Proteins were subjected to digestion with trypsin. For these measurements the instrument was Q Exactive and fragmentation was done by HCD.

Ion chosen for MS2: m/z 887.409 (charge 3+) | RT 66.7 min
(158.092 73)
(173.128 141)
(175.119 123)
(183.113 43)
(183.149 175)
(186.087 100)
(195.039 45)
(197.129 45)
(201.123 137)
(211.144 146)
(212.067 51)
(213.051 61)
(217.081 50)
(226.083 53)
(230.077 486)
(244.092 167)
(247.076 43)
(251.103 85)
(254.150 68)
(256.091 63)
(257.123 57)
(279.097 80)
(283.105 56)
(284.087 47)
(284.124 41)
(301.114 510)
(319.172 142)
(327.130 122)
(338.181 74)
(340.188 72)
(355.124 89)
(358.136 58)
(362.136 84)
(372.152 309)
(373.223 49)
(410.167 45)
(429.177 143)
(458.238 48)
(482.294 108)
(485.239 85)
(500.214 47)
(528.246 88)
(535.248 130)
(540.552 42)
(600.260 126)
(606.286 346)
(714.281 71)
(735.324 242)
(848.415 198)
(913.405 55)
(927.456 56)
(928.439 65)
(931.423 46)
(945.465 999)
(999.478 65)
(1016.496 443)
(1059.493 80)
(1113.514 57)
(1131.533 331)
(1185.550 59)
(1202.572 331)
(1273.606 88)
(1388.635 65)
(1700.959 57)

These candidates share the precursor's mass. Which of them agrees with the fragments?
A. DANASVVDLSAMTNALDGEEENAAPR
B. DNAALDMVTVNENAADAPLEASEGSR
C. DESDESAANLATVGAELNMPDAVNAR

B, namely DNAALDMVTVNENAADAPLEASEGSR. In terms of matched b and y ions, the counts are 3 for A, 17 for B and 1 for C.

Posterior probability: 99%
Annotation: y9 (945.465), b3 (301.114), b2 (230.077), y10 (1016.496), y6 (606.286), y11 (1131.533), y12 (1202.572), b4 (372.152), y7 (735.324), y8 (848.415), int. PL-CO (183.149), int. NE (244.092), int. PL (211.144), int. NENA (429.177), y3 (319.172), int. VT-CO (173.128), int. VT (201.123), y5 (535.248), b6 (600.260), y1 (175.119), int. NA (186.087), b4-NH3 (355.124), y13 (1273.606), b5 (485.239), y1-NH3 (158.092), int. PLE (340.188), b7-NH3 (714.281), y9-NH3 (928.439), y10-NH3 (999.478), b2-NH3 (213.051), y12-NH3 (1185.550), int. NEN (358.136), y11-H2O (1113.514), int. NAA (257.123), b3-H2O (283.105), y9-H2O (927.456), b9-H2O (913.405), int. NE-H2O (226.083), b2-H2O (212.067), int. SE (217.081), b3-NH3 (284.087), b9 (931.423), int. VT-H2O (183.113), int. DM (247.076), int. DAP (284.124)